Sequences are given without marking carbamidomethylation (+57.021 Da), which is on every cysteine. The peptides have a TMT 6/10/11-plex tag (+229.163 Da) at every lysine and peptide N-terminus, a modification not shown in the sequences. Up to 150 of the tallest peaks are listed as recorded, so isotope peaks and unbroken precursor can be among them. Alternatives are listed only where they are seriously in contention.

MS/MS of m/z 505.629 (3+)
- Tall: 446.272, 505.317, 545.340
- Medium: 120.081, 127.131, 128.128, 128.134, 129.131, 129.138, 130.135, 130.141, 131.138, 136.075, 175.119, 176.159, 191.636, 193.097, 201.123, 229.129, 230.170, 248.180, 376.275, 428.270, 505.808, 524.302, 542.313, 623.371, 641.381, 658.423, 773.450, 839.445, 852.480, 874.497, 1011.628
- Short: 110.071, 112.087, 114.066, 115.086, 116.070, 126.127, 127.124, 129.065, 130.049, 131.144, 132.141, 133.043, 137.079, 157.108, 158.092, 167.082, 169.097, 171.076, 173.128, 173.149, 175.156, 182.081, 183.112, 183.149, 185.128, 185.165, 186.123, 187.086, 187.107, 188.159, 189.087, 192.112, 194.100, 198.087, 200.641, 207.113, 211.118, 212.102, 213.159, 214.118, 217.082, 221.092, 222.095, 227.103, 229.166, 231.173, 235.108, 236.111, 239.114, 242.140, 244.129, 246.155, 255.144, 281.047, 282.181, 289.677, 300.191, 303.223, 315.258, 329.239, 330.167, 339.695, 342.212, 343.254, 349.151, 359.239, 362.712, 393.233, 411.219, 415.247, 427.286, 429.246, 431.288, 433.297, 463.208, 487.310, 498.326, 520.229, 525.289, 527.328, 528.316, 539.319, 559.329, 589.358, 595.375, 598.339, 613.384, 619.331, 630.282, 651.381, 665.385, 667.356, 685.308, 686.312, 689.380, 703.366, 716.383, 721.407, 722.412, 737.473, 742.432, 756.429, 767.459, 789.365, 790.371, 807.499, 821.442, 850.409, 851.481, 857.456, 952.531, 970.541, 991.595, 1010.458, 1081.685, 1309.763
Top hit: TPNVTDIVSIAR
Est. probability: 0.99
Alternatives: none
Modifications: only the fixed ones | Molecular formula: C63[13C]4H116N17[15N]O21 | Cleavage: one end was not made by the enzyme
Explained peaks: y1 at 175.119; y2 at 246.155; y3 at 359.239; y4 at 446.272; y5 at 545.340; y6 at 658.423; y7 at 773.450; y8 at 874.497; b2 at 428.270; b3 at 542.313; b4 at 641.381; b5 at 742.432; b6 at 857.456; b7 at 970.541; y1-H2O at 157.108; y1-NH3 at 158.092; y2-NH3 at 229.129; y3-NH3 at 342.212; y4-NH3 at 429.246; y5-H2O at 527.328; y5-NH3 at 528.316; y7-NH3 at 756.429; b3-H2O at 524.302; b3-NH3 at 525.289; b4-H2O at 623.371; b6-H2O at 839.445; b7-H2O at 952.531; a1 at 303.223; a4 at 613.384; int(VS-H2O) at 169.097; int(VT-CO) at 173.128; int(VT-H2O) at 183.112; int(IA) at 185.128; int(IV-CO) at 185.165; int(NV-CO) at 186.123; int(VS) at 187.107; int(TD-CO) at 189.087; int(VT) at 201.123; int(PN) at 212.102; int(IV) at 213.159; int(NV) at 214.118; int(TD) at 217.082; int(IVS-H2O) at 282.181; int(IVS) at 300.191; int(TDI) at 330.167; imm(R-NH3) at 112.087; tag ion at 230.170; reporter at 126.127; reporter at 127.124; reporter at 127.131; reporter at 128.128; reporter at 128.134; reporter at 129.131; reporter at 129.138; reporter at 130.135; reporter at 130.141; reporter at 131.138; reporter at 131.144; reporter 13C at 132.141; tag ion 13C at 231.173

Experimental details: Biological source: Mus musculus. Sample conditions: material: liver; mixed tmt channels: wild type and ob/ob liver. Digest: trypsin. Spectra were acquired on Orbitrap Astral. Multiply charged fragments may be listed at their singly charged m/z, since the data were charge-deconvoluted.